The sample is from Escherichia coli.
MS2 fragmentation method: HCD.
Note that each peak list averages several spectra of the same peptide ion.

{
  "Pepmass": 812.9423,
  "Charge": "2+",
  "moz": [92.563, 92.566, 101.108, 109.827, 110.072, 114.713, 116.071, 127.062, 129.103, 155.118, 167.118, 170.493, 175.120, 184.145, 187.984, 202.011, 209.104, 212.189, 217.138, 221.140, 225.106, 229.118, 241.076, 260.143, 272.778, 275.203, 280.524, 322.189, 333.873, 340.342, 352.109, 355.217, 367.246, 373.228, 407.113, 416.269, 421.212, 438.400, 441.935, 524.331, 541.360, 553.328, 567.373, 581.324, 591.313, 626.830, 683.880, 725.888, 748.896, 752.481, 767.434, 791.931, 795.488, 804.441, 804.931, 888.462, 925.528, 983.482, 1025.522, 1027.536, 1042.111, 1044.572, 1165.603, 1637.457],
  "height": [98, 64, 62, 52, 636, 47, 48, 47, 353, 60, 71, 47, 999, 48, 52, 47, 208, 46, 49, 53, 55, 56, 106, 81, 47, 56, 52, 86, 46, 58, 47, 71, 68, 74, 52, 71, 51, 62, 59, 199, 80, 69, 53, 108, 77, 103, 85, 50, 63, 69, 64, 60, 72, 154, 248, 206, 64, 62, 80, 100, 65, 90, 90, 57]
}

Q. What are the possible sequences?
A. KMLAHCEAVTPIRR (0.99)

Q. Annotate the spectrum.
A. y(1) = 175.12, y(4) = 541.36, y(9) = 1044.57, y(11)^2 = 626.83, y(13)^2 = 748.90, b(2) = 260.14, b(3) = 373.23, b(5) = 581.32, b(9) = 983.48, b(13)^2 = 725.89, y(4)-NH3 = 524.33, y(7)-NH3 = 795.49, y(9)-NH3 = 1027.54, b(3)-H2O = 355.22, a(1) = 101.11, a(5) = 553.33, internal-AH = 209.10, internal-HC = 241.08, internal-LAH = 322.19, internal-PIR = 367.25, imm H = 110.07

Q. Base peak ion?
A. Peak m/z 175.120 -> y(1): the last residue (R), charge 1+.

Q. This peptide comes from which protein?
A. Enoyl-[acyl-carrier-protein] reductase [NADH] FabI (fabI, P0AEK4), residues 205 to 218.